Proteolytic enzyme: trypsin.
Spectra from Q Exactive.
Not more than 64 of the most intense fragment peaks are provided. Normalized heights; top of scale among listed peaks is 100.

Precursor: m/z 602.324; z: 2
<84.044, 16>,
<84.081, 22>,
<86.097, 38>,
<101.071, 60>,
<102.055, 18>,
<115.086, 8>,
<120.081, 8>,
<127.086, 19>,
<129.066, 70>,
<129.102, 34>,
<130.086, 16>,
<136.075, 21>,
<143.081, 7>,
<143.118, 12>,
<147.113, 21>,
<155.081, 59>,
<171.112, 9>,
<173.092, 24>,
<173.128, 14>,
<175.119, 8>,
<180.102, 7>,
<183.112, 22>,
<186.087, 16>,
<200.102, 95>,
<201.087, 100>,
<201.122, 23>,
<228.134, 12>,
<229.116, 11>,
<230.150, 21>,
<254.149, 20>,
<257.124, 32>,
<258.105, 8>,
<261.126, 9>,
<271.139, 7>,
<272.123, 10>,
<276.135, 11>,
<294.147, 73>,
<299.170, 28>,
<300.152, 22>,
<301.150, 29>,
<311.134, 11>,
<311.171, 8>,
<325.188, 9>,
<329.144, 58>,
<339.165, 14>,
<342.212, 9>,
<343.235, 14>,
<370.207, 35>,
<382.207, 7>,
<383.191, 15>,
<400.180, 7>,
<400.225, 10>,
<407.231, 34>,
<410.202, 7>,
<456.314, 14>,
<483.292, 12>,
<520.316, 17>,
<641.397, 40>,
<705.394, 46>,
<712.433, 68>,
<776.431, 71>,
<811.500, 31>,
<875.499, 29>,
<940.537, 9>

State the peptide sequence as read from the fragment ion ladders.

The uncharged mass of the precursor at m/z 602.324 (2+) is 1202.633 Da.

Take water plus a proton (19.018) as the start and read the y series from the C-terminus:
y1 147.113: +128.095 = K
y2 294.147: +147.034 = M(+15.99)
y3 407.231: +113.084 = L/I
y4 520.316: +113.085 = L/I
y6 705.394: +185.078 = a gap (could be A + N, or G + Q, in either order)
y7 776.431: +71.037 = A
y8 875.499: +99.068 = V
Going from the last y ion to the whole peptide (MH+): 328.14 = a gap of unknown composition

b series read N-terminus first; origin at a proton (1.007):
b 129.066: +128.059 = a gap (could be Q, or A + G, in either order)
b 200.102: +71.036 = A
b 329.144: +129.042 = E

That gives {128.059}AEVA{185.078}LLM(+15.99)K; these steps do not settle the rest. Leu and Ile weigh the same, so both are written L.

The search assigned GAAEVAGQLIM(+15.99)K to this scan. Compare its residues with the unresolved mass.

128.059 = GA (calculated 128.059)
185.078 = GQ (calculated 185.080)
The whole peptide comes to 1202.633 Da, against 1202.633 measured.

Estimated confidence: 0.99
Marked peaks: 84.044 [immonium E-H2O], 84.081 [immonium K-NH3], 86.097 [immonium L/I], 101.071 [a2], 102.055 [immonium E], 115.086 [internal-AA-CO], 129.066 [b2], 129.102 [y1-H2O], 130.086 [y1-NH3], 143.081 [internal-AA], 143.118 [internal-VA-CO], 147.113 [y1], 171.112 [internal-VA], 173.092 [internal-AE-CO], 186.087 [internal-GQ], 200.102 [b3], 201.087 [internal-AE], 201.122 [internal-EV-CO], 228.134 [internal-VAG], 229.116 [internal-EV], 230.150 [y2-CH4SO], 257.124 [internal-AGQ], 261.126 [internal-IM(+15.99)], 272.123 [internal-AAE], 276.135 [y2-H2O], 294.147 [y2], 299.170 [internal-GQL], 301.150 [a4], 311.134 [b4-H2O], 329.144 [b4], 343.235 [y3-CH4SO], 370.207 [internal-AGQL], 407.231 [y3], 410.202 [b5-H2O], 456.314 [y4-CH4SO], 520.316 [y4], 641.397 [y6-CH4SO], 705.394 [y6], 712.433 [y7-CH4SO], 776.431 [y7], 811.500 [y8-CH4SO], 875.499 [y8], 940.537 [y9-CH4SO]